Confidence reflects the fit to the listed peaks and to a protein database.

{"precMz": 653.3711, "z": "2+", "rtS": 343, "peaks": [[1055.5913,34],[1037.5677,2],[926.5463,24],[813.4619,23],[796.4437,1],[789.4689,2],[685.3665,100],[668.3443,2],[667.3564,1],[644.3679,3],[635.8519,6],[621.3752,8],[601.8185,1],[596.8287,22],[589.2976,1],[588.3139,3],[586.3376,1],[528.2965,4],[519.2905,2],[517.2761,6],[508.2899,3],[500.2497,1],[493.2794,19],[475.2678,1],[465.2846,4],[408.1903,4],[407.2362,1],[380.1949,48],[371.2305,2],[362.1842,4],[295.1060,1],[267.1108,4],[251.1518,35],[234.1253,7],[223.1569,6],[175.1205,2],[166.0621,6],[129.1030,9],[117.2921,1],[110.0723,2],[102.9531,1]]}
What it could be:
1) LHELKPAPGSTR, very strong, 99%
Modifications: none
Elemental formula: C57H96N18O17
Mass error: +5.8 ppm
Share of listed intensity explained: 90%
Bonds covered: 8 of 11
Taxon: Acididesulfobacillus acetoxydans
Stretches of unproven order: P8-T11
Fragment ions: y7 (685.37) | b3 (380.19) | b2 (251.15) | y10 (1055.59) | y9 (926.55) | y8 (813.46) | y11 2+ (596.83) | b4 (493.28) | b5 (621.38) | a2 (223.16) | y5 (517.28) | int(HE) (267.11) | y10 2+ (528.30) | a4 (465.28) | b3-H2O (362.18) | int(HELK) (508.29) | p-H2O 2+ (644.37) | y6 (588.31) | y10-H2O 2+ (519.29) | immonium H (110.07) | b7 (789.47) | int(ELK) (371.23) | y7-NH3 (668.34) | y1 (175.12) | y5-NH3 (500.25) | y7-H2O (667.36) | b4-H2O (475.27) | y8 2+ (407.24)

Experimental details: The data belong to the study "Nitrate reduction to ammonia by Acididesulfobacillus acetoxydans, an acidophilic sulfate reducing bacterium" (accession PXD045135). Sample from Acididesulfobacillus acetoxydans. Sample details: strain: DSM 29876; material: cells; medium: anoxic basal medium with glycerol and yeast extract; time: mid-exponential phase; treatment: nitrate as electron acceptor (20 mM nitrate). Peptides were generated by digestion with trypsin. Note that the data were acquired on Orbitrap Exploris 480 with HCD fragmentation.